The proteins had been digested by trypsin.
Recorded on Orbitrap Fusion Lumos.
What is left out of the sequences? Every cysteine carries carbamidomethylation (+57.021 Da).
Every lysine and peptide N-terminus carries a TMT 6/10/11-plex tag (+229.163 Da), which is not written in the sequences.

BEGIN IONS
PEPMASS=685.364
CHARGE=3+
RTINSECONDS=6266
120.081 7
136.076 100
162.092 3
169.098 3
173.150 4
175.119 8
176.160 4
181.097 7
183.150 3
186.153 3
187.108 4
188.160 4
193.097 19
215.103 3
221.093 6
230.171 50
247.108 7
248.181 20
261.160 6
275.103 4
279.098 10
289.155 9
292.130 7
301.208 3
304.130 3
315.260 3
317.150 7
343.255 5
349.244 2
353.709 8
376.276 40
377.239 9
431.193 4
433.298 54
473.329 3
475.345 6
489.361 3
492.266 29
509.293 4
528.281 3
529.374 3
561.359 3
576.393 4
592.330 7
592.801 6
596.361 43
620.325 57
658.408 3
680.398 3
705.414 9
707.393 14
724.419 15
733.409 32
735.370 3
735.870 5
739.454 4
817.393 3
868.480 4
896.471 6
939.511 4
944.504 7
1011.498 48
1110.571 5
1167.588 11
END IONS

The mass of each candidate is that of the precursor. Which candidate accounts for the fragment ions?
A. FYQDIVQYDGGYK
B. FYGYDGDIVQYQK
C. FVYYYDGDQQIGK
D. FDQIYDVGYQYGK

Select D (FDQIYDVGYQYGK). Looking at matched b and y ions, we get 4 for A, 2 for B, 3 for C and 13 for D.

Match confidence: 99%
Annotation: 376.276 (y(1)) | 433.298 (y(2)) | 596.361 (y(3)) | 724.419 (y(4)) | 944.504 (y(6)) | 377.239 (b(1)) | 492.266 (b(2)) | 620.325 (b(3)) | 733.409 (b(4)) | 896.471 (b(5)) | 1011.498 (b(6)) | 1110.571 (b(7)) | 1167.588 (b(8)) | 707.393 (y(4)-NH3) | 349.244 (a(1)) | 592.330 (a(3)) | 705.414 (a(4)) | 868.480 (a(5)) | 187.108 (int. DV-CO) | 193.097 (int. GY-CO) | 215.103 (int. DV) | 221.093 (int. GY) | 279.098 (int. YD) | 292.130 (int. YQ) | 120.081 (imm(F)) | 136.076 (imm(Y)) | 230.171 (tag ion)